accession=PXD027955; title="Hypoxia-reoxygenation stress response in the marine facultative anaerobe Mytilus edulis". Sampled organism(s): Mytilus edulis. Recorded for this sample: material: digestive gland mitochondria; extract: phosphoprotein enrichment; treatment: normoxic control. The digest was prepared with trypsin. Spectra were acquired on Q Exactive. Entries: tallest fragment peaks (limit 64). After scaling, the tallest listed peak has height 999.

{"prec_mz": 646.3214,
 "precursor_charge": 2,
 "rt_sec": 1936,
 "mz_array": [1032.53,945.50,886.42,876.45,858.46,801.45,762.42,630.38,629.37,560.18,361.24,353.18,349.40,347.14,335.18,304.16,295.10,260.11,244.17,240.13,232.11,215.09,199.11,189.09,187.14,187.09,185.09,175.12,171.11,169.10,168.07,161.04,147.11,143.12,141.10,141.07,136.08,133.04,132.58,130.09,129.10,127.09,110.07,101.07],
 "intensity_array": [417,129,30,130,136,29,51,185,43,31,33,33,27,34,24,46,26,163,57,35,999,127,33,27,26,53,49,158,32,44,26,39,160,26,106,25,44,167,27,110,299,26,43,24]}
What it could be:
1. C(cam)VSSGGNPTATLK | 99%
Mass error: +3.4 ppm; Share of listed intensity explained: 68%; Source protein: Ig-like domain-containing protein (MEDL_64408, A0A8S3VH54); Location: 454-466; Species: Mytilus edulis; Measured neutral mass: 1290.628 Da
Explained peaks:
a2: 232.11
y11: 1032.53
y1-H2O: 129.10
y6: 630.38
a1: 133.04
b2: 260.11
y1: 147.11
y9: 858.46
y10: 945.50
y1-NH3: 130.09
b3: 347.14
PT internal: 199.11
y3: 361.24
PT-CO internal: 171.11
y8: 801.45